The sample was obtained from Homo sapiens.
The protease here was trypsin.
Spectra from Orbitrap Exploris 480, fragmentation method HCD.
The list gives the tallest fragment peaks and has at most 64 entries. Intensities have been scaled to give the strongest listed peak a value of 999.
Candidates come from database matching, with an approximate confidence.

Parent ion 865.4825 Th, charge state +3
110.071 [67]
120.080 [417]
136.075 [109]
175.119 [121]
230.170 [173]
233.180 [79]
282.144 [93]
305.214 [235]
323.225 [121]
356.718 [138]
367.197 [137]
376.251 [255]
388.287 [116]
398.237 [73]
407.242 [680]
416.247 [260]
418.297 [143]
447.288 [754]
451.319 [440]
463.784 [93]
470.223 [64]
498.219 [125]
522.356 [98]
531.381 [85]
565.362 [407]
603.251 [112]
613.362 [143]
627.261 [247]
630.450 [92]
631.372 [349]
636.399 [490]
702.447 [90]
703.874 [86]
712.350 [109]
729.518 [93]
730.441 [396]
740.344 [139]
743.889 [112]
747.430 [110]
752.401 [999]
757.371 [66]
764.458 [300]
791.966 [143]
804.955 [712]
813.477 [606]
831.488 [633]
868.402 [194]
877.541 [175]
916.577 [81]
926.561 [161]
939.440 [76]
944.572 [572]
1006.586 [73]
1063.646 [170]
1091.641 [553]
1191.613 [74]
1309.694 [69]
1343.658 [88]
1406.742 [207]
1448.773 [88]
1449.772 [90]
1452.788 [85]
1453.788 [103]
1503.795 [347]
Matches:
  [+304.2071]-AAPSVTLFPPSSEELQANK[+304.2071] (0.99)
Mods: a TMTpro tag on the N-terminus and a TMTpro tag on K19
Elemental formula: C104[13C]14H190N24[15N]4O36
Calculated monoisotopic mass: 2593.4249 Da
Precursor mass error: +0.3 ppm
Cleavages seen: 15 of 18
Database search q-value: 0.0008
What each peak is:
110.071 [67] none
120.080 [417] imm F
136.075 [109] none
175.119 [121] none
230.170 [173] none
233.180 [79] none
282.144 [93] internal PPS
305.214 [235] tag ion
323.225 [121] none
356.718 [138] none
367.197 [137] none
376.251 [255] b1
388.287 [116] none
398.237 [73] none
407.242 [680] none
416.247 [260] none
418.297 [143] none
447.288 [754] b2
451.319 [440] y1
463.784 [93] none
470.223 [64] none
498.219 [125] internal PPSSE
522.356 [98] none
531.381 [85] none
565.362 [407] y2
603.251 [112] none
613.362 [143] b4-H2O
627.261 [247] internal PPSSEE
630.450 [92] none
631.372 [349] b4
636.399 [490] y3
702.447 [90] a5
703.874 [86] y10++
712.350 [109] none
729.518 [93] none
730.441 [396] b5
740.344 [139] none
743.889 [112] y11-NH3++
747.430 [110] y4-NH3
752.401 [999] y11++
757.371 [66] none
764.458 [300] y4
791.966 [143] none
804.955 [712] none
813.477 [606] b6-H2O
831.488 [633] b6
868.402 [194] none
877.541 [175] y5
916.577 [81] a7
926.561 [161] b7-H2O
939.440 [76] none
944.572 [572] b7
1006.586 [73] y6
1063.646 [170] a8
1091.641 [553] b8
1191.613 [74] none
1309.694 [69] y9
1343.658 [88] none
1406.742 [207] y10
1448.773 [88] none
1449.772 [90] none
1452.788 [85] none
1453.788 [103] none
1503.795 [347] y11